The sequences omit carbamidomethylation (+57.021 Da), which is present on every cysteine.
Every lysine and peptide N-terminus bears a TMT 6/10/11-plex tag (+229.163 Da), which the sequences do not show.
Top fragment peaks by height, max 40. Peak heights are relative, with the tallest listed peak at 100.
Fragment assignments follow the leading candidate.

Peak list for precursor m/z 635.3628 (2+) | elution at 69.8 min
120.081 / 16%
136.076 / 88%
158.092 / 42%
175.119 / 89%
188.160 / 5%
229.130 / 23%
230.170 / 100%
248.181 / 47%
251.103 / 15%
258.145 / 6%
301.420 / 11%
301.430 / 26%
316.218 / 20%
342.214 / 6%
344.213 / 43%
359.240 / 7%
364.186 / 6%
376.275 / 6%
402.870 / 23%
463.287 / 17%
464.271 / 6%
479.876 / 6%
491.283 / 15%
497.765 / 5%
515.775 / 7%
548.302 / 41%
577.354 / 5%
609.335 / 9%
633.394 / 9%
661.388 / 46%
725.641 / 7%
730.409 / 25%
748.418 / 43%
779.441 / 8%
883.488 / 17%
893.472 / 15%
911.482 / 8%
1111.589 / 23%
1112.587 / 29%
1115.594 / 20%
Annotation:
- y(1) +R, 175.119
- y(3) +LA, 359.240
- y(5) +SY, 609.335
- y(7) +GI, 779.441
- b(1) +N, 344.213
- b(2) +F, 491.283
- b(3) +G, 548.302
- b(4) +I, 661.388
- b(5) +S, 748.418
- b(6) +Y, 911.482
- y(1)-NH3, 158.092
- y(2)-NH3, 229.130
- y(3)-NH3, 342.214
- b(5)-H2O, 730.409
- b(6)-H2O, 893.472
- a(1), 316.218
- a(2), 463.287
- a(4), 633.394
- a(6), 883.488
- internal SY, 251.103
- internal GIS, 258.145
- internal ISY, 364.186
- immonium F, 120.081
- immonium Y, 136.076
- tag ion, 230.170
Matches:
  NFGISYLAR | 99%
PTMs: only the fixed ones
Elemental formula: C56[13C]4H93N14[15N]O15
Precursor mass error: +2.4 ppm
Intensity explained: 76%
Backbone bonds with an ion: 7 of 8
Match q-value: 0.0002
Protein match: TBC1 domain family member 25 (Tbc1d25, A1A5B6)
Location: 135-143
Species: Mus musculus
Measured neutral mass: 1268.711 Da
Order not fixed by the main ion series: L7-A8

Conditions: The sample was taken from Mus musculus. Sample details: run type: fraction series; material: hippocampus; time: 12 months of age; extract: RIPA-insoluble fraction (8 M urea, 2% SDS); tmt mix: wild type and N40K transgenic; fraction: 25. Enzyme: trypsin. The mass spectrometer used was Q Exactive HF, with HCD as the fragmentation method.